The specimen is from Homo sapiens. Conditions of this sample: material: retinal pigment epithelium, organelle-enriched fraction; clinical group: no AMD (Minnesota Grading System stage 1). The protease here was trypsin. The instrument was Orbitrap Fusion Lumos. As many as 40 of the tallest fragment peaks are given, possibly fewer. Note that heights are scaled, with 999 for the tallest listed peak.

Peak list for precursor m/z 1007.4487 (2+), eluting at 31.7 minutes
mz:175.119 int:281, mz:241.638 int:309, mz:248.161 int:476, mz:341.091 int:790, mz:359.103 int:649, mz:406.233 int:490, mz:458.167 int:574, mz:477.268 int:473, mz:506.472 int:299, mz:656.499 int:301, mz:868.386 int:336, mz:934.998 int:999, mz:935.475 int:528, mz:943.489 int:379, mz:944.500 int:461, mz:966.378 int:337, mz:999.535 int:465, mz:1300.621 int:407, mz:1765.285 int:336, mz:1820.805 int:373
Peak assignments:
341.091 → b3-H2O
359.103 → b3
458.167 → b4
406.233 → y4
248.161 → y2
477.268 → y5
1300.621 → y12
966.378 → b8
Shortlist:
* C(cam)SQ(-nh3)VQQDHLNQTDASATK [40%]
Neutral mass: 2012.883 Da